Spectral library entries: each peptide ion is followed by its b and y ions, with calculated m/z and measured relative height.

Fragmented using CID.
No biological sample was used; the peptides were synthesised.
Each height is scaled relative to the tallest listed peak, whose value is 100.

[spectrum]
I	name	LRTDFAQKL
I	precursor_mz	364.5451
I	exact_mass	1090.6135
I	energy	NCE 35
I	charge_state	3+
Product m/z & Abundance & label \\
132.102 & 4 & y1 \\
186.124 & 1 & b3^2+ \\
194.631 & 4 & y3^2+ \\
230.150 & 21 & y4^2+ \\
243.637 & 10 & b4^2+ \\
260.197 & 5 & y2 \\
270.192 & 5 & b2 \\
303.684 & 32 & y5^2+ \\
317.171 & 29 & b5^2+ \\
352.690 & 100 & b6^2+ \\
371.240 & 19 & b3 \\
388.255 & 67 & y3 \\
411.721 & 6 & y7^2+ \\
416.719 & 5 & b7^2+ \\
459.293 & 54 & y4 \\
480.767 & 21 & b8^2+ \\
486.267 & 21 & b4 \\
489.772 & 4 & y8^2+ \\
606.361 & 5 & y5 \\
633.336 & 19 & b5 \\
704.373 & 2 & b6 \\
721.388 & 1 & y6 \\
832.431 & 2 & b7 \\

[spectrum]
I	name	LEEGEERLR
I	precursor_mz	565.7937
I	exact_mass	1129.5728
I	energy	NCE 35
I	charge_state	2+
Product m/z & Abundance & label \\
175.119 & 7 & y1 \\
243.134 & 11 & b2 \\
287.177 & 19 & y4^2+ \\
288.203 & 11 & y2 \\
351.698 & 1 & y5^2+ \\
372.177 & 3 & b3 \\
380.209 & 63 & y6^2+ \\
429.198 & 1 & b4 \\
444.304 & 17 & y3 \\
444.730 & 100 & y7^2+ \\
478.738 & 1 & b8^2+ \\
509.252 & 9 & y8^2+ \\
558.241 & 2 & b5 \\
573.347 & 8 & y4 \\
687.283 & 2 & b6 \\
702.389 & 1 & y5 \\
759.411 & 4 & y6 \\
843.384 & 10 & b7 \\
888.453 & 3 & y7 \\
956.468 & 12 & b8 \\
1017.496 & 1 & y8 \\

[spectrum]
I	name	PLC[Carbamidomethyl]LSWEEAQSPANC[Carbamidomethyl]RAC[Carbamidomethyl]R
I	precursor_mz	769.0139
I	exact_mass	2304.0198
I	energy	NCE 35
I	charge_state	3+
Product m/z & Abundance & label \\
335.150 & 1 & y2 \\
371.175 & 9 & b3 \\
406.187 & 2 & y3 \\
454.203 & 2 & y7^2+ \\
484.259 & 4 & b4 \\
502.729 & 4 & y8^2+ \\
546.245 & 9 & y9^2+ \\
562.288 & 2 & y4 \\
571.291 & 5 & b5 \\
610.275 & 8 & y10^2+ \\
645.793 & 12 & y11^2+ \\
710.314 & 17 & y12^2+ \\
722.318 & 10 & y5 \\
757.370 & 30 & b6 \\
774.836 & 2 & y13^2+ \\
836.361 & 5 & y6 \\
867.875 & 31 & y14^2+ \\
886.413 & 5 & b7 \\
907.398 & 4 & y7 \\
911.391 & 73 & y15^2+ \\
950.427 & 2 & b16^2+ \\
967.933 & 28 & y16^2+ \\
1004.451 & 3 & y8 \\
1015.455 & 3 & b8 \\
1047.949 & 100 & y17^2+ \\
1065.961 & 5 & b18^2+ \\
1086.492 & 2 & b9 \\
1091.483 & 3 & y9 \\
1104.491 & 15 & y18^2+ \\
1214.551 & 2 & b10 \\
1219.542 & 1 & y10 \\
1290.579 & 1 & y11 \\
1301.583 & 2 & b11 \\
1398.636 & 1 & b12 \\
1419.622 & 1 & y12 \\
1583.716 & 1 & b14 \\